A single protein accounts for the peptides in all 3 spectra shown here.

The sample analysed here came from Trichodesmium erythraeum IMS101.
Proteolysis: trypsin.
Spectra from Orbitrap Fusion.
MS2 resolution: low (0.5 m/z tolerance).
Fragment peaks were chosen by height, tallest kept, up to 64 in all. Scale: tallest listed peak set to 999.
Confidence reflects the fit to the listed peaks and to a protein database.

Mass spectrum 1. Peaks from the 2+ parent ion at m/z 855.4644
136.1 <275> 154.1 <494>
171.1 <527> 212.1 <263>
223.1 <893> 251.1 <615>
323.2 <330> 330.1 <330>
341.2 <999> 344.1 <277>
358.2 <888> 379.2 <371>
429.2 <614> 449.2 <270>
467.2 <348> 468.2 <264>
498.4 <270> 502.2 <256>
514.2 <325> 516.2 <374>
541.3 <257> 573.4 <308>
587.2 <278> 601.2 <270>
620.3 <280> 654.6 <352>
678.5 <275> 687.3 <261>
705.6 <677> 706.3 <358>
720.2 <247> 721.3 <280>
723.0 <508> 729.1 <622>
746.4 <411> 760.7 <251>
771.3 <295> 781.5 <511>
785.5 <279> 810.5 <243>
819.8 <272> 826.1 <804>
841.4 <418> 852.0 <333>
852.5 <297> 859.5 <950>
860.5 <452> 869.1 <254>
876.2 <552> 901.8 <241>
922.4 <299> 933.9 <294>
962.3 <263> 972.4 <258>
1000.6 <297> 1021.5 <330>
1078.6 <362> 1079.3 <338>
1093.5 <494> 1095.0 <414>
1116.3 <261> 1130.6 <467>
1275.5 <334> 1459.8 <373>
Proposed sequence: HISEITGLPFVSAPNK - 98%
Fragment assignments:
- 223.1: a2
- 251.1: b2
- 358.2: y3
- 429.2: y4
- 449.2: b4-H2O
- 467.2: b4
- 516.2: y5
- 720.2: b7-H2O
- 721.3: b7-NH3 or y14-H2O 2+
- 859.5: y8
- 860.5: y8 M+1
- 972.4: y9
- 1130.6: y11
- 1459.8: y14

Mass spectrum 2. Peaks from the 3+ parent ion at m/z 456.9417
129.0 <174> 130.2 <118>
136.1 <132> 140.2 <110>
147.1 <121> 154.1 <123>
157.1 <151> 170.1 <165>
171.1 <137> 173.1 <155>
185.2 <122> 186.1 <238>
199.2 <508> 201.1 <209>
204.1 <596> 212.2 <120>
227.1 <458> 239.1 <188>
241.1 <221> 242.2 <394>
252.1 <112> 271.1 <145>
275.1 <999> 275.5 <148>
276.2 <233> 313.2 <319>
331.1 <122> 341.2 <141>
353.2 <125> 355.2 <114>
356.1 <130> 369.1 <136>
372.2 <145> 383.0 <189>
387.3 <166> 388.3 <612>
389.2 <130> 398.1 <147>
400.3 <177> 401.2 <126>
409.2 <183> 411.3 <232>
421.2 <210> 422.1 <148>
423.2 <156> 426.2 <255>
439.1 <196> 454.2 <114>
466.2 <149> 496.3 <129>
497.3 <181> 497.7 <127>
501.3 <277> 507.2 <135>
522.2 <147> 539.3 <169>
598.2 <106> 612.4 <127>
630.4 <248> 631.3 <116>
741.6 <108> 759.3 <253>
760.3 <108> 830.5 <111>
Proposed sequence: LIIQAAEEIIAGK - 99%
Fragment assignments:
- 129.0: y1-H2O
- 147.1: y1
- 186.1: y2-H2O
- 199.2: a2
- 204.1: y2
- 227.1: b2
- 275.1: y3
- 388.3: y4
- 389.2: y4 M+1
- 501.3: y5
- 539.3: b5
- 630.4: y6
- 631.3: y6 M+1
- 759.3: y7
- 760.3: y7 M+1
- 830.5: y8

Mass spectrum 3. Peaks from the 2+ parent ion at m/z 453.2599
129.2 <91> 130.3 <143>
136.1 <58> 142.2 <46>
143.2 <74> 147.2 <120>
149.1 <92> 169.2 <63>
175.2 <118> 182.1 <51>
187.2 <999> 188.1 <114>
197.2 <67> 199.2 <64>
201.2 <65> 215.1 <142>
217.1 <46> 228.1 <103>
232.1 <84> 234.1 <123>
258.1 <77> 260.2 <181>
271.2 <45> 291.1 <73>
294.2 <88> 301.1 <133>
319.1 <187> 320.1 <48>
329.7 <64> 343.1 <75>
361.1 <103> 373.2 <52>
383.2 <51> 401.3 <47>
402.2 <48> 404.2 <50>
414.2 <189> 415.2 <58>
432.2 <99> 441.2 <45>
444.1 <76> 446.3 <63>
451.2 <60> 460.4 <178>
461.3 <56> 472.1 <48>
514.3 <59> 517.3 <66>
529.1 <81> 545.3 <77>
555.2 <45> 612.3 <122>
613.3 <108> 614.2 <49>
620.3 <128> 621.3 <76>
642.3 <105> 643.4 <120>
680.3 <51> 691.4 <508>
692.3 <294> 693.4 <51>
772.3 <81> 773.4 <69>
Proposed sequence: TLAC[Carbamidomethyl]SLLK - 99%
Fragment assignments:
- 129.2: y1-H2O
- 147.2: y1
- 187.2: a2
- 197.2: b2-H2O
- 215.1: b2
- 258.1: a3
- 260.2: y2
- 373.2: y3
- 446.3: b4
- 460.4: y4
- 461.3: y4 M+1
- 620.3: y5
- 691.4: y6
- 692.3: y6 M+1

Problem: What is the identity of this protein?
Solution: Fumarate hydratase class II (fumC, Q116C7).

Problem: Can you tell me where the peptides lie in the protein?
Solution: LIIQAAEEIIAGK (77-89), HISEITGLPFVSAPNK (254-269), TLACSLLK (288-295).

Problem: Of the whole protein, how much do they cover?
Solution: They cover 8% of the protein, 37 of its 469 residues.